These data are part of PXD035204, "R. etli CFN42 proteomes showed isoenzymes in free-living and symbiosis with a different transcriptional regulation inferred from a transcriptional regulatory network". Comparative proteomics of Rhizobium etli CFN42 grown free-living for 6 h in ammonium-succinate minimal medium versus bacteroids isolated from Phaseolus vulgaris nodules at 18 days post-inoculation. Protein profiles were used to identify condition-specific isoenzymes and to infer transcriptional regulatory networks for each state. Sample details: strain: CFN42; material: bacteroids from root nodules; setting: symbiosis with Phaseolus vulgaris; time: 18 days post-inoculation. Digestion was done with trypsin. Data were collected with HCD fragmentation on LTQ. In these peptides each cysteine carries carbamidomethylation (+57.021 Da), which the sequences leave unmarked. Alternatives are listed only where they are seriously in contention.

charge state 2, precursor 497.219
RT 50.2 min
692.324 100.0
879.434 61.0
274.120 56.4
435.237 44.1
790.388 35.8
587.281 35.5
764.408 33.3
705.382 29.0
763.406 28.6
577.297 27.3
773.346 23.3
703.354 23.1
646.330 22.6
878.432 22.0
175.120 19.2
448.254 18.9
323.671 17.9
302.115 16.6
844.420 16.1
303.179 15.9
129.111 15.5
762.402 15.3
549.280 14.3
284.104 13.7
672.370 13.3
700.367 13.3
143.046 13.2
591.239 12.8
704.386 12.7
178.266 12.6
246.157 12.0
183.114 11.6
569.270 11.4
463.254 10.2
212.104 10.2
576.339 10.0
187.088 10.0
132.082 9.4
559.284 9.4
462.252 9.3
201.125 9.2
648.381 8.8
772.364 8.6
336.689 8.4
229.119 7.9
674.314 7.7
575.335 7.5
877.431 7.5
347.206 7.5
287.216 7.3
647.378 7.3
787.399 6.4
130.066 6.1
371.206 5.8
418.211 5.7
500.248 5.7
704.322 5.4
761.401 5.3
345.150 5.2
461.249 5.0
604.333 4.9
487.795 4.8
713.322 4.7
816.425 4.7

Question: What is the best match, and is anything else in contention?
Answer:
#1 DWDETTAR (prob. 0.99)

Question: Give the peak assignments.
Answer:
y1	175.120
y2	246.157
y3	347.206
y4	448.254
y5	577.297
y6	692.324
b2	302.115
y5-H2O	559.284
y6-H2O	674.314
b2-H2O	284.104
a2	274.120

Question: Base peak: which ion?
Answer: m/z 692.324: y6, the last 6 residues (DETTAR), charge 1+.

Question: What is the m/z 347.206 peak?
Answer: At m/z 347.206 the ion is y3, which denotes the last 3 residues (TAR), charge 1+.

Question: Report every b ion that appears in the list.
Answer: b2.

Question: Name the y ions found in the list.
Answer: y1, y2, y3, y4, y5 and y6.